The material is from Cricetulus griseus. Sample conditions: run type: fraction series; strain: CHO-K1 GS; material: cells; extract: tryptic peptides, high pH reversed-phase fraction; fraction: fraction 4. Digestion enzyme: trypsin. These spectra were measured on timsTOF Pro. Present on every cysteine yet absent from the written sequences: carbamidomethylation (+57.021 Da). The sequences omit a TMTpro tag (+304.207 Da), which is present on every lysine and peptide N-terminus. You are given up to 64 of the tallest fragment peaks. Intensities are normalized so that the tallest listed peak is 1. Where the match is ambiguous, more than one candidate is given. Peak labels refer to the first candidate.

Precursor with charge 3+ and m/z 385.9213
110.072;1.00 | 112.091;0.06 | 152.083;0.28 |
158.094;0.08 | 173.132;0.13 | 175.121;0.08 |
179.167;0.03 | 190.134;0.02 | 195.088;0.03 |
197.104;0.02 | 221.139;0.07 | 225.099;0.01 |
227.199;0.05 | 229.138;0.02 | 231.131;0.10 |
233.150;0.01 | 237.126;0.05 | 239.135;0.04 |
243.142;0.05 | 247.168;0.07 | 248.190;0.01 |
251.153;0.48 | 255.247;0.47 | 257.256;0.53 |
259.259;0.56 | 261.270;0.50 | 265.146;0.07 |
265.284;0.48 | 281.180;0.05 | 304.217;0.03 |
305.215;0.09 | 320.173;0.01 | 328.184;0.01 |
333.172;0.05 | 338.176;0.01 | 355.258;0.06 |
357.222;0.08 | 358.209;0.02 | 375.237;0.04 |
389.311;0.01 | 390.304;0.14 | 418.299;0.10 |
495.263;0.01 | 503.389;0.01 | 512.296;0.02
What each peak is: 110.07 [imm(H)], 390.30 [a1], 418.30 [b1], 305.22 [cleaved tag], 175.12 [y1], 357.22 [y3-H2O], 158.09 [y1-NH3], 375.24 [y3], 512.30 [y4], 358.21 [y3-NH3], 495.26 [y4-NH3], 503.39 [a2]
Possible peptides:
* ILLHSLR: 55%
* ILIHSLR: 30%
The I/L forms fit the peaks equally well.